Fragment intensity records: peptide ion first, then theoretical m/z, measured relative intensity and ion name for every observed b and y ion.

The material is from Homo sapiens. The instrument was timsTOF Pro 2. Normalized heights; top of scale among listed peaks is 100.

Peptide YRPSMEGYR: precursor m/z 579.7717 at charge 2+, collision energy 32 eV
320.172 : 100 b2
395.204 : 80 y3
635.297 : 43 b5
655.287 : 57 y5
742.319 : 72 y6
764.340 : 58 b6
821.361 : 72 b7
839.372 : 51 y7
984.424 : 92 b8

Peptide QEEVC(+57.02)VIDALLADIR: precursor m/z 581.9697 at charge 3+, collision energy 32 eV
288.203 : 64 y2
387.151 : 34 b3
403.230 : 29 y3
474.267 : 38 y4
486.219 : 36 b4
587.351 : 100 y5
646.250 : 34 b5
700.435 : 30 y6
745.319 : 24 b6
771.472 : 38 y7
886.499 : 28 y8
973.430 : 23 b8
999.583 : 21 y9
1044.467 : 27 b9

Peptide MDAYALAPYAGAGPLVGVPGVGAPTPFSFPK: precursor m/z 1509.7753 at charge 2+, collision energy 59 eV
722.387 : 100 y6
736.333 : 52 b7
920.488 : 82 y8
1067.487 : 23 b10
1195.545 : 52 b12
1252.567 : 29 b13
1301.689 : 54 y13
1457.779 : 64 y15
1618.793 : 9 b17
1669.931 : 9 y17